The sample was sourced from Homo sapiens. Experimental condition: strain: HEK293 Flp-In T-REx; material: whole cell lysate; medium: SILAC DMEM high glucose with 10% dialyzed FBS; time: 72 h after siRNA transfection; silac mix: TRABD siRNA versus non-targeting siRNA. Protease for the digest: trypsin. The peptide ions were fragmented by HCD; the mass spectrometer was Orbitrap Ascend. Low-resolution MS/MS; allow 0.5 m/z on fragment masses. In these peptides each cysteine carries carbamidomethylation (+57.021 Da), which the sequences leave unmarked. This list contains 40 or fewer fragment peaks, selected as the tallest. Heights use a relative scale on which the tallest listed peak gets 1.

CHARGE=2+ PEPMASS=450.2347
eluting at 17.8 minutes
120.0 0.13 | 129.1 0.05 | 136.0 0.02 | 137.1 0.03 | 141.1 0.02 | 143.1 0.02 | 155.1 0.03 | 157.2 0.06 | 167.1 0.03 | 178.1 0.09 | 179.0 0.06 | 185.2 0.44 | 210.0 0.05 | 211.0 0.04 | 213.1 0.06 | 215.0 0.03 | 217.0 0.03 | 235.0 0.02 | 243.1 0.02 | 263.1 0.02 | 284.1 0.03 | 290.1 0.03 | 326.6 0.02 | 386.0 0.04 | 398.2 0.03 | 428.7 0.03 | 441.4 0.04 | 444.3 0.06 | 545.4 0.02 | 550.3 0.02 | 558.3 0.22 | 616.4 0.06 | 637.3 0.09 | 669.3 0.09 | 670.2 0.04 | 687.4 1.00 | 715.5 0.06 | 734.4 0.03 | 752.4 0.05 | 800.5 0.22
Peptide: VIECNVR[+10.0083], firm, 99%
Error: -2.4 ppm
Explained intensity: 66%
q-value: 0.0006
From protein: Multifunctional protein CAD (CAD, P27708)
Organism: Homo sapiens
Observed mass: 898.455 Da
Fragment annotation: y5 at 687.4, y1 or a2 at 185.2, y4 at 558.3, y6 at 800.5, y5-H2O at 669.3, b6 at 715.5, b2 at 213.1, b5 at 616.4, y5-H2O isotope at 670.2, y3 at 398.2, y2 at 284.1, y1-H2O at 167.1